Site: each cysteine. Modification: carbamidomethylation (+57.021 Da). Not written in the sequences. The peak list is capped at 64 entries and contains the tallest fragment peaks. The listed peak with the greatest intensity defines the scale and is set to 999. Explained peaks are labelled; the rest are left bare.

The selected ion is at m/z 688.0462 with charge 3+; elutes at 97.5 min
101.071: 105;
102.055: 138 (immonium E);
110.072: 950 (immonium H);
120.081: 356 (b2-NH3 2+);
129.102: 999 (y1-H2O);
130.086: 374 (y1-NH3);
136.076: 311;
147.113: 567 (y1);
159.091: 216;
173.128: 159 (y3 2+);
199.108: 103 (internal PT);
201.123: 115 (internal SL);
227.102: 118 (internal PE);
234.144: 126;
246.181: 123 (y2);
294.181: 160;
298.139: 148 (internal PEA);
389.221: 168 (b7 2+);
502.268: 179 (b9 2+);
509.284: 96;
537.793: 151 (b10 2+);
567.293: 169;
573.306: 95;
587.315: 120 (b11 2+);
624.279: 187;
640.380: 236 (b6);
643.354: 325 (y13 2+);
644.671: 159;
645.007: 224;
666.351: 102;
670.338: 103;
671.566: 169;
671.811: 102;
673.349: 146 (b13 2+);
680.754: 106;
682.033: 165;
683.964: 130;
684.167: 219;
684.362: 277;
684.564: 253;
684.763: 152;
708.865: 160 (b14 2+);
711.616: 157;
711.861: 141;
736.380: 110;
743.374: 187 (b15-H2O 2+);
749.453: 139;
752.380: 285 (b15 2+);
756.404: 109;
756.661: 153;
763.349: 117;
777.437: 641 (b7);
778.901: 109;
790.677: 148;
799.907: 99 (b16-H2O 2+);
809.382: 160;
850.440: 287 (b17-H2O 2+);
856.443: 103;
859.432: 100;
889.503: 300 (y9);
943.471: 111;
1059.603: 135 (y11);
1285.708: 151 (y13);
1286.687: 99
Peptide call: RVSVPTHPEAVGDASLTVVK (confidence 0.99)
Modifications: none
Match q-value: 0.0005
Protein match: Versican core protein (VCAN, P13611)
Protein positions: 100-119
Residues the ladder does not order: R1-T6, P8-E9, G12-D13, L16-T17

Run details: Sample source (organism): Homo sapiens. The sample: material: brain; extract: sarkosyl-insoluble fraction; clinical group: Parkinson's disease; method: label-free LC-MS/MS, Q Exactive Plus. The peptides result from digestion with trypsin. Ions fragmented via HCD.